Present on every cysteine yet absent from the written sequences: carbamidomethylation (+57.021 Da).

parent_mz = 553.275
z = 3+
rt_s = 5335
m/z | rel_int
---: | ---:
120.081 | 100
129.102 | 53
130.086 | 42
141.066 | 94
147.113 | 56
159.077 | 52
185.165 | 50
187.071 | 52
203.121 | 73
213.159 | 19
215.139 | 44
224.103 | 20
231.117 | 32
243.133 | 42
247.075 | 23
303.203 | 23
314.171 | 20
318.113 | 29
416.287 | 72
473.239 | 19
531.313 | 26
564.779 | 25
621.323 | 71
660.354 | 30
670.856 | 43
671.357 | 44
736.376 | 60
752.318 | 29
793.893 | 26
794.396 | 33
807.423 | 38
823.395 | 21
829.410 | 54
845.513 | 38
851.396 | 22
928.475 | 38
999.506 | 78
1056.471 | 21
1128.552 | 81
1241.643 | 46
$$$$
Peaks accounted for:
m/z 120.081: Imm-F
m/z 129.102: y1-H2O
m/z 130.086: y1-NH3
m/z 147.113: y1
m/z 159.077: a2
m/z 185.165: int(VI-CO)
m/z 187.071: b2
m/z 203.121: int(MV-CO)
m/z 213.159: int(VI)
m/z 231.117: int(MV)
m/z 247.075: int(DM)
m/z 303.203: y3
m/z 318.113: b3
m/z 416.287: y4
m/z 531.313: y5
m/z 564.779: y10(2+)
m/z 621.323: y11(2+)
m/z 660.354: y6
m/z 670.856: y12(2+)
m/z 671.357: y12(2+) M+1
m/z 736.376: y13(2+)
m/z 752.318: b7
m/z 793.893: y14(2+)
m/z 794.396: y14(2+) M+1
m/z 807.423: y7
m/z 823.395: a8
m/z 829.410: parent(2+)
m/z 851.396: b8
m/z 1128.552: y10
m/z 1241.643: y11
Peptide candidates:
  ADMVIEAVFEDLGVK with a sodium ion in place of a proton (+21.982 Da) (unlocalised), probability 0.90
Source protein: Trifunctional enzyme subunit alpha, mitochondrial (Hadha, Q8BMS1); Protein's organism: Mus musculus; Observed mass: 1656.803 Da

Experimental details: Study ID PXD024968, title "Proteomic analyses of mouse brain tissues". Sample organism: Mus musculus. The digesting enzyme was trypsin. The instrument was Q Exactive HF, and the fragmentation method was HCD.